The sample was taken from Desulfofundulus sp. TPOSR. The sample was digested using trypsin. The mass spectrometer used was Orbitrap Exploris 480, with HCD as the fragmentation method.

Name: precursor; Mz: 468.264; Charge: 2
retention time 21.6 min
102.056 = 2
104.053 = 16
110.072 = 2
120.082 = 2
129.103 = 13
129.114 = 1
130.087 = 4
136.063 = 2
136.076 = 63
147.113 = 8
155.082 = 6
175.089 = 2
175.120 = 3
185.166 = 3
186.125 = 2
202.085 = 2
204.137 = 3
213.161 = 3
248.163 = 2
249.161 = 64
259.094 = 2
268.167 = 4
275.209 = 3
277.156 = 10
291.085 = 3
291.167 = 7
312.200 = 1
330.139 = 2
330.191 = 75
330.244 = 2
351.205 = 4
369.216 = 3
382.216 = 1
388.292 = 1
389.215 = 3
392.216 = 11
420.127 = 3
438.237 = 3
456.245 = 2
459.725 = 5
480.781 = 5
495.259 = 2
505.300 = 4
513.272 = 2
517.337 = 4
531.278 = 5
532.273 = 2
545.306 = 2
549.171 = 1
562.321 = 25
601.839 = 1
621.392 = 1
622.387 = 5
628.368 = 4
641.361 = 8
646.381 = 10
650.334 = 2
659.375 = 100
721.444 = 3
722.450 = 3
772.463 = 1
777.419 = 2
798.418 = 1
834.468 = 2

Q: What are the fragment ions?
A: y1-H2O (129.103) | y1-NH3 (130.087) | imm Y (136.076) | y1 (147.113) | int(PG) (155.082) | y2-H2O (186.125) | y2 (204.137) | a2 (249.161) | int(LPG) (268.167) | b2 (277.156) | y3 (291.167) | y7++ (330.191) | int(PGLT) (369.216) | y4 (392.216) | int(PGLTS) (456.245) | y5 (505.300) | int(PGLTSG) (513.272) | y6 (562.321) | y7-H2O (641.361) | y7 (659.375) | y8 (772.463)

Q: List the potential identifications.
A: YLPGLTSGK [99%]